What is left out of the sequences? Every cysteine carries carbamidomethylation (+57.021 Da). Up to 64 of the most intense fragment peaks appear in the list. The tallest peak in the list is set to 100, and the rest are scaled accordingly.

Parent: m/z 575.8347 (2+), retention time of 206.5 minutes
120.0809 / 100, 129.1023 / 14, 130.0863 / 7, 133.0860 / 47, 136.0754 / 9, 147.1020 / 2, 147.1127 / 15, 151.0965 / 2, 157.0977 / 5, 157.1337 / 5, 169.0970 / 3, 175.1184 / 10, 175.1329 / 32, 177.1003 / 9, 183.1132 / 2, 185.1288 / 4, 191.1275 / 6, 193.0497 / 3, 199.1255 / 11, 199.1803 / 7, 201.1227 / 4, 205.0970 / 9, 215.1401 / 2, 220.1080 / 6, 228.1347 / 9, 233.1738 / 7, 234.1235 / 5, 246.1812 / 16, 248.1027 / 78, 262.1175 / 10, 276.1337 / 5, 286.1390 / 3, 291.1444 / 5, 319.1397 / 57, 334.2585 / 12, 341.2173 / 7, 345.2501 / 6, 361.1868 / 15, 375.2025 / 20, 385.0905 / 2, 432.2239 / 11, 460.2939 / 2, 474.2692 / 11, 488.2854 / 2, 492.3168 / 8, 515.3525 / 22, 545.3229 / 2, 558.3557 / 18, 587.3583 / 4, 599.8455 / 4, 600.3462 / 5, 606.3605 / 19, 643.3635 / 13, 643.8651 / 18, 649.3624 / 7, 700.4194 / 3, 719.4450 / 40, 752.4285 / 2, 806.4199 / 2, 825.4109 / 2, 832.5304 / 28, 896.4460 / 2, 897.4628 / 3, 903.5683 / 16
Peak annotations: [(147.11, "y(1) +K"), (246.18, "y(2) +V"), (345.25, "y(3) +V"), (492.32, "y(4) +F"), (606.36, "y(5) +N"), (719.45, "y(6) +L"), (832.53, "y(7) +L"), (903.57, "y(8) +A"), (248.10, "b(2) +(+43.01)-GF"), (319.14, "b(3) +A"), (432.22, "b(4) +L"), (806.42, "b(7) +LNF"), (129.10, "y(1)-H2O"), (130.09, "y(1)-NH3"), (220.11, "a(2)"), (291.14, "a(3)"), (157.13, "internal AL-CO"), (185.13, "internal AL"), (228.13, "internal LN"), (234.12, "internal NF-CO"), (262.12, "internal NF"), (341.22, "internal LLN"), (361.19, "internal NFV"), (375.20, "internal LNF"), (474.27, "internal LNFV"), (488.29, "internal LLNF"), (120.08, "imm. F")]
Assignment: (+43.01)-GFALLNFVVK (99%)
Modified residues: carbamylation on the N-terminus; Elemental formula: C56H87N13O13; Calculated monoisotopic mass: 1149.6546 Da; Mass error: +0.2 ppm; Intensity explained: 63%; Bonds covered: 8 of 9; Source protein: Procollagen-lysine,2-oxoglutarate 5-dioxygenase 2 (PLOD2, O00469); Species: Homo sapiens; Measured neutral mass: 1149.655 Da

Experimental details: This sample is of Homo sapiens origin. Conditions of this sample: run type: fraction series; strain: HEK293; material: cells; dose: 250 µg peptide; fraction: 06. The sample was digested using trypsin. Precursors were fragmented using HCD.